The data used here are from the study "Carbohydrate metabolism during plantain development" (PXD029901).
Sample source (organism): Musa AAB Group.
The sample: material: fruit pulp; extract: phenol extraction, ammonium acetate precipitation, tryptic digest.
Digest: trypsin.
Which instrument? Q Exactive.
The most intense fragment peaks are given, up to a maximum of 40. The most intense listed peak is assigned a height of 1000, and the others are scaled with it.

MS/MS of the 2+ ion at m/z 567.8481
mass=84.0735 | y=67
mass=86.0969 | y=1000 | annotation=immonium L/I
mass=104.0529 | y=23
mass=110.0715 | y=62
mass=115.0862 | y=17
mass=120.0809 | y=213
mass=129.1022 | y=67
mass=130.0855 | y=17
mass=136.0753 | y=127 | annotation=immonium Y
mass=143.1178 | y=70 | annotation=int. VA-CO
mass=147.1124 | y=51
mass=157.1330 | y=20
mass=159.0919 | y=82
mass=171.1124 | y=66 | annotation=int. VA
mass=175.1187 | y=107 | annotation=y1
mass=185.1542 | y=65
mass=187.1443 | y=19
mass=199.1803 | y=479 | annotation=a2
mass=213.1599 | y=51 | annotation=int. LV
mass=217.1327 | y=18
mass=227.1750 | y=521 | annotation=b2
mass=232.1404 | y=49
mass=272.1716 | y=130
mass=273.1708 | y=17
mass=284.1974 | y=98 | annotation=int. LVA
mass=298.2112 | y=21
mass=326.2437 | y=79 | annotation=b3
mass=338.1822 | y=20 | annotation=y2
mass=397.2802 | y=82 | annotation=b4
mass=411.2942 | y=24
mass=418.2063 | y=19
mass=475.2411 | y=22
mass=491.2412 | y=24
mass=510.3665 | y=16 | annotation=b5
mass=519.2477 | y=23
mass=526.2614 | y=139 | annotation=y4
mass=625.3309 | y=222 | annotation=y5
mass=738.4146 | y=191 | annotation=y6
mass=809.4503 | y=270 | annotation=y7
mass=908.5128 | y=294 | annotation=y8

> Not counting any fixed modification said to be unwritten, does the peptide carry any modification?
No, none.

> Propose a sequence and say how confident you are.
- LLVALVSTYR, probability 0.99